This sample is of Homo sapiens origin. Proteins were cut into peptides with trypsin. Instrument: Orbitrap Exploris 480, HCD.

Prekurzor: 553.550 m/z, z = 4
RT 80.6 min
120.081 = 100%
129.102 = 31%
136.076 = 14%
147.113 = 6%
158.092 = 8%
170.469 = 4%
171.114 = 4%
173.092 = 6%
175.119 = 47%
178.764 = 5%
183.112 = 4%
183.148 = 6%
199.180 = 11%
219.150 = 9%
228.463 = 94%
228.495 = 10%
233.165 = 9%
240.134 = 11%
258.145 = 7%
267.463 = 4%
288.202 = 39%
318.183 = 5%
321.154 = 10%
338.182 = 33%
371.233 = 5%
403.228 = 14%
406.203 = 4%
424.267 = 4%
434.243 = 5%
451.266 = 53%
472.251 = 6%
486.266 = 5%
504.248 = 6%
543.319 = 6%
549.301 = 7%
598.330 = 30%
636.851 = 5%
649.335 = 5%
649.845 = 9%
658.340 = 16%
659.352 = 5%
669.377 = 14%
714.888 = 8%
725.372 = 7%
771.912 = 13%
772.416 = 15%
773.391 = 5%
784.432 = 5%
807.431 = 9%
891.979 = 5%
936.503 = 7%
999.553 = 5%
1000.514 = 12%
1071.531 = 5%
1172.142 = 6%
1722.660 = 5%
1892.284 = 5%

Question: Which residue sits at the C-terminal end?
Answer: Arginine, R.

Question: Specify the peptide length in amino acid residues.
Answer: 19 residues long.

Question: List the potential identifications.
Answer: ATEKISEDLRATLNAFLYR
Estimated confidence: confident, 99%

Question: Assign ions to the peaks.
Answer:
y1: 175.119
y2: 338.182
y3: 451.266
y4: 598.330
y5: 669.377
b2: 173.092
b5: 543.319
b12++: 658.340
b13++: 714.888
b14++: 771.912
b15++: 807.431
y1-NH3: 158.092
y2-NH3: 321.154
y3-NH3: 434.243
b12-H2O++: 649.335
b12-NH3++: 649.845
p-NH3++++: 549.301
int(EK-H2O): 240.134
int(EK): 258.145
imm F: 120.081
imm Y: 136.076
b14++ isotope: 772.416

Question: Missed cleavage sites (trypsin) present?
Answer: 2: after K4 and R10.

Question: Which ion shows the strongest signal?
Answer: The m/z 120.081 peak is imm F, meaning the immonium ion of phenylalanine.

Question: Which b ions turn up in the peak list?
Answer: b2, b5, b12, b13, b14 and b15.

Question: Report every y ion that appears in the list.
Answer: y1, y2, y3, y4 and y5.